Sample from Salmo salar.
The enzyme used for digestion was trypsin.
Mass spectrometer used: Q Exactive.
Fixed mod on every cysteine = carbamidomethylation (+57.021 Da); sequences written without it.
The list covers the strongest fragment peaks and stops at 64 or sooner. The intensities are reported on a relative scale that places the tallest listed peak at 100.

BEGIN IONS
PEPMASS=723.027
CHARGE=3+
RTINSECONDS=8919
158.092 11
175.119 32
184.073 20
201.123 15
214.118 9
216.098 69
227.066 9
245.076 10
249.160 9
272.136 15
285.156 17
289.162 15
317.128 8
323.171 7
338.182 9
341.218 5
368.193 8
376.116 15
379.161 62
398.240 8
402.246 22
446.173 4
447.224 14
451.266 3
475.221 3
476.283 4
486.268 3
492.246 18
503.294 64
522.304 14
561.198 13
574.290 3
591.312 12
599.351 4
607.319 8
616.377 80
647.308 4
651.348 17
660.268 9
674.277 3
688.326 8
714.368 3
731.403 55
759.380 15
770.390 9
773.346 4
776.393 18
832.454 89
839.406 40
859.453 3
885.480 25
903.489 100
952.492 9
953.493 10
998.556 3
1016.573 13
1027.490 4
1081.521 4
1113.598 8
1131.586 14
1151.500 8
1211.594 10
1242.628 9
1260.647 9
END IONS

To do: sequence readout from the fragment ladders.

The precursor appears at m/z 723.027 with charge 3+; its neutral mass is 2166.059 Da.

y ions: C-terminus first, starting mass water plus a proton (19.018):
y1 175.119: +156.101 = R
y2 289.162: +114.043 = N
y3 402.246: +113.084 = L/I
y4 503.294: +101.048 = T
y5 616.377: +113.083 = L/I
y6 731.403: +115.026 = D
y7 832.454: +101.051 = T
y8 903.489: +71.035 = A
y9 1016.573: +113.084 = L/I
y11 1260.647: +244.074 = maybe D + E, or M(+15.99) + P; order not shown
What remains between the final y ion and the whole peptide (MH+)? 906.42 = residues left unassigned

Beginning at a proton (1.007), read the b ions from the N-terminus:
b2 216.098: +215.091 = maybe N + T, or Q + S; order not shown
b3 379.161: +163.063 = Y
b4 492.246: +113.085 = L/I
b5 591.312: +99.066 = V
b7 776.393: +185.081 = maybe A + N, or G + Q; order not shown
b? 1151.500: +375.107 = residues left unassigned

Joining the ladders at b 776.393 and y 1260.647: 131.03 = M

That gives <gap 215.091>YLV<gap 185.081>M<gap 244.074>LATDLTLNR; these steps do not settle the rest. Mass does not tell L from I, so L stands for either.

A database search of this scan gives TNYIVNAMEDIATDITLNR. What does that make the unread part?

Gap 215.091 -> TN (215.091)
Gap 185.081 -> NA (185.080)
Gap 244.074 -> ED (244.070)
The whole peptide comes to 2166.063 Da, against 2166.059 measured.

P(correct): 99%
Matched peaks: 175.119 (y1); 289.162 (y2); 402.246 (y3); 503.294 (y4); 616.377 (y5); 731.403 (y6); 832.454 (y7); 903.489 (y8); 1016.573 (y9); 1260.647 (y11); 216.098 (b2); 379.161 (b3); 492.246 (b4); 591.312 (b5); 776.393 (b7); 1151.500 (b10); 158.092 (y1-NH3); 272.136 (y2-NH3); 486.268 (y4-NH3); 599.351 (y5-NH3); 885.480 (y8-H2O); 998.556 (y9-H2O); 1113.598 (y10-H2O); 1242.628 (y11-H2O); 475.221 (b4-NH3); 574.290 (b5-NH3); 688.326 (b6-NH3); 214.118 (int(VN)); 227.066 (int(ED-H2O)); 245.076 (int(ED)); 285.156 (int(VNA)); 317.128 (int(NAM)); 376.116 (int(MED)); 398.240 (int(IVNA)); 446.173 (int(NAME))